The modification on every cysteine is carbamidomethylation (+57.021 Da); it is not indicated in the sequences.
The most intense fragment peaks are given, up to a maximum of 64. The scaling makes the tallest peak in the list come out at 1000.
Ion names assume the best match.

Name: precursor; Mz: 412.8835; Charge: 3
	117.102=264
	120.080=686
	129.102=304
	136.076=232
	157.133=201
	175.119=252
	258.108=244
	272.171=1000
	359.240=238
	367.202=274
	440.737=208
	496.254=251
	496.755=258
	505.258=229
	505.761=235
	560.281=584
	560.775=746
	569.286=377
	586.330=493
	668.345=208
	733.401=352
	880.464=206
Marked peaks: {"y_2": 272.17, "y_9-17^2": 560.78, "immonium F": 120.08, "y_9-18^2": 560.28, "y_5": 586.33, "y_9^2": 569.29, "y_6": 733.40, "y_6^2": 367.20, "y_8-18^2 isotope": 496.76, "y_1": 175.12, "y_8-18^2": 496.25, "internal QE": 258.11, "y_8^2 isotope": 505.76, "y_8^2": 505.26, "y_7^2": 440.74, "y_7": 880.46}
Suggested sequence: VQEFFGKEPR
Match confidence: 99%
Molecular formula: C57H85N15O16 | Calculated monoisotopic mass: 1235.6299 Da | Mass error: -1.0 ppm | Share of listed intensity explained: 82% | Observed mass: 1235.629 Da | Order taken from the database: G6-E8

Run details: Digestion protease: trypsin. Spectra from Orbitrap Astral.